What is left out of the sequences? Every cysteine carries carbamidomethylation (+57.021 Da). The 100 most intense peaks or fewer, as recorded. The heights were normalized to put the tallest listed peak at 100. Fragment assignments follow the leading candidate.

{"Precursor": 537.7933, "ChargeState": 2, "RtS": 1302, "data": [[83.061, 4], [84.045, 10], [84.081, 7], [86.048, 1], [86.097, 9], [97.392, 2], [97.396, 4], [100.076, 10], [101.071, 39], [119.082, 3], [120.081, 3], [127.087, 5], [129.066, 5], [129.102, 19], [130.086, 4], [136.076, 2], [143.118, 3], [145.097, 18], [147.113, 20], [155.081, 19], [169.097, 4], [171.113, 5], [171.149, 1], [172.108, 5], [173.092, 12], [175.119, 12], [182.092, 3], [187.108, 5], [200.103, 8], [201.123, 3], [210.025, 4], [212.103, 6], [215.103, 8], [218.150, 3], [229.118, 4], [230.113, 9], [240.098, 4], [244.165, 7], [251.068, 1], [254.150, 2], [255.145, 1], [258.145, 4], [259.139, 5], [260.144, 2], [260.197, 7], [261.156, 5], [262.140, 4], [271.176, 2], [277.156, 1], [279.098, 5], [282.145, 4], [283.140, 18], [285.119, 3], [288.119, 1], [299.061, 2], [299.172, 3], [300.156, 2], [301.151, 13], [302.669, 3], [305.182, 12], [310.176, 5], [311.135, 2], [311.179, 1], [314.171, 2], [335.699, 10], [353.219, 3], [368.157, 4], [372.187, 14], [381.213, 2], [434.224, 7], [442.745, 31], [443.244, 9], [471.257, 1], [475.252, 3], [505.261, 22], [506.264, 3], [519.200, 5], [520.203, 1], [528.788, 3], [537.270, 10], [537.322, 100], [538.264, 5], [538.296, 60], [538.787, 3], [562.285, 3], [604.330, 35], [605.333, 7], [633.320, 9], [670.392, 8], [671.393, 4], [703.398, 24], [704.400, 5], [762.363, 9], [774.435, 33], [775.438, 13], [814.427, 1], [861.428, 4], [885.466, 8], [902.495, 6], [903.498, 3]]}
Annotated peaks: [(84.045, "imm(E-H2O)"), (84.081, "imm(K-NH3)"), (101.071, "imm(Q)"), (129.102, "y1-H2O"), (130.086, "y1-NH3"), (143.118, "internal AV-CO"), (145.097, "a2"), (147.113, "y1"), (155.081, "b2-H2O"), (171.113, "internal AV"), (172.108, "internal QA-CO"), (173.092, "b2"), (200.103, "internal QA"), (201.123, "y2-NH3"), (212.103, "internal TQ-H2O"), (218.150, "y2"), (230.113, "internal TQ"), (282.145, "internal VAE-H2O"), (283.140, "b3-H2O"), (288.119, "internal AES"), (299.172, "internal QAV"), (300.156, "internal VAE"), (301.151, "b3"), (302.669, "y6^2"), (305.182, "y3"), (372.187, "b4"), (434.224, "y4"), (442.745, "y9-H2O^2"), (443.244, "y9-H2O^2 13C"), (471.257, "b5"), (505.261, "y5"), (506.264, "y5 13C"), (528.788, "prec-H2O^2"), (604.330, "y6"), (605.333, "y6 13C"), (703.398, "y7"), (704.400, "y7 13C"), (774.435, "y8"), (775.438, "y8 13C"), (885.466, "y9-NH3"), (902.495, "y9"), (903.498, "y9 13C")]
Interpretation: ATQAVVAESAK (0.99)
Modified residues: none; Error: +0.3 ppm; Share of listed intensity explained: 54%; Bond coverage: 9 of 10; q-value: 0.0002; Protein: Talin-1 (PLOB_00042157, A0ABN8PF72); Protein positions: 1185-1195; Taxon: Porites lobata
Probably co-isolated: VDVEASSGSPK (2+), giving b2 215.103, y2 244.165, b3 314.171, y5 475.252, y6 562.285, y7 633.320, y8 762.363, y9 861.428

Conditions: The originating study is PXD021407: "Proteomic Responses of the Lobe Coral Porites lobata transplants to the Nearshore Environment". Sample species: Porites lobata. Experimental condition: material: coral fragment; extract: host S9 post-mitochondrial protein fraction, tryptic digest. Peptides were produced with trypsin as the protease. Acquisition details: instrument Q Exactive, fragmentation HCD.